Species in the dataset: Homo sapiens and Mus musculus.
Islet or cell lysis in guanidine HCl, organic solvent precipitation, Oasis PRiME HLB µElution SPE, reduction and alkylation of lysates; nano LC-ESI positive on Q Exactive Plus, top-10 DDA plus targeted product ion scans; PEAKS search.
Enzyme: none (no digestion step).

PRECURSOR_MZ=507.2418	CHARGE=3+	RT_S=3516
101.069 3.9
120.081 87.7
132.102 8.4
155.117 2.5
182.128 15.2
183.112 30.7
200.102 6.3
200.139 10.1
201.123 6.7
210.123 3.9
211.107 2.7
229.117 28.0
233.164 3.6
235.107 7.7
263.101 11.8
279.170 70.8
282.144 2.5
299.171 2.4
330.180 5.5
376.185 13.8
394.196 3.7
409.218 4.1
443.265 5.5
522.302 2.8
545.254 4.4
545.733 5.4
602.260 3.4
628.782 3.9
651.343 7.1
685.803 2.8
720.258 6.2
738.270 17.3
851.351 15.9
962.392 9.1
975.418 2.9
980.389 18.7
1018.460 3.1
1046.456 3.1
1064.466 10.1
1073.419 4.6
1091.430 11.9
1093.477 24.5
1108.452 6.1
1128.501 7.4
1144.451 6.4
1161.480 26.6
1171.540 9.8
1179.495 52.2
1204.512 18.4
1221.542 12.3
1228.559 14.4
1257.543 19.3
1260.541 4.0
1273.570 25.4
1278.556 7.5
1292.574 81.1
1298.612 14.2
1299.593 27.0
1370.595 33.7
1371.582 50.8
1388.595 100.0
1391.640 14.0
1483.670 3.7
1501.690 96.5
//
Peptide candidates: {"QVQVEMDMSKPDL": "less likely"}
Identified fragments:
a1: 101.069
y1: 132.102
a2: 200.139
b2-H2O: 210.123
b2-NH3: 211.107
y2-H2O: 229.117
b11-NH3^2: 628.782
b12-H2O^2: 685.803
b11: 1273.570
y11: 1292.574
b12-H2O: 1370.595
b12-NH3: 1371.582
b12: 1388.595
y12: 1391.640